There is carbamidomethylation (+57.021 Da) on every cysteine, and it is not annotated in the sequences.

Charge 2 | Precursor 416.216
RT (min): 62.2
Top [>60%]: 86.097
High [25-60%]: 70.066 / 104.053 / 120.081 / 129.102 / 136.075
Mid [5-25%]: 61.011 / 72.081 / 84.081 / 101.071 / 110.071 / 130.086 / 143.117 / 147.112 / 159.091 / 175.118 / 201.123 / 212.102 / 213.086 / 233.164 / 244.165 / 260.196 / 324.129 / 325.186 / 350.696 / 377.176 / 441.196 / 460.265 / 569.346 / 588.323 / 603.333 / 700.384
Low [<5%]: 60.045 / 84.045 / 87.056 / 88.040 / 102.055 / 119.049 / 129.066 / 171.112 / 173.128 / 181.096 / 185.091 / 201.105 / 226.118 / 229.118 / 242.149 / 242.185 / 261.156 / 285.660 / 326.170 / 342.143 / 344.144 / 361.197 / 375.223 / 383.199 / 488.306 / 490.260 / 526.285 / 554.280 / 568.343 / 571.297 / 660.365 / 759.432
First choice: MPDLDIK (prob. 99%)
Mods: none; Formula: C36H62N8O12S; Intensity explained: 58%; Bonds covered: 6 of 6; Protein match: AHNAK nucleoprotein (AHNAK, A0A671VWS5); Location: 932-938; Species: Sparus aurata; Neutral mass: 830.417 Da; Stretches of unproven order: none
Peaks accounted for: 147.112 = y1+ +K; 260.196 = y2+ +I; 375.223 = y3+ +D; 488.306 = y4+ +L; 603.333 = y5+ +D; 700.384 = y6+ +P; 350.696 = y6++; 129.102 = y1-H2O+; 130.086 = y1-NH3+; 242.185 = y2-H2O+; 201.105 = a2+; 185.091 = PD-CO internal; 201.123 = DL-CO internal; 213.086 = PD internal; 229.118 = DL internal; 326.170 = PDL internal; 344.144 = DLD internal; 441.196 = PDLD internal; 554.280 = PDLDI internal; 70.066 = imm. P; 84.081 = imm. K-NH3; 86.097 = imm. L/I; 88.040 = imm. D; 104.053 = imm. M
Likely co-fragmented peptide: YGEHVGLLSDR [z=3] - 175.118 = y1+; 377.176 = y3+; 490.260 = y4+; 660.365 = y6+; 759.432 = y7+

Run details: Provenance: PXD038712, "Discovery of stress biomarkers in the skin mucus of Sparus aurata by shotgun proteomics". Species of origin: Sparus aurata. Cleavage enzyme: trypsin. The mass spectrometer was Q Exactive.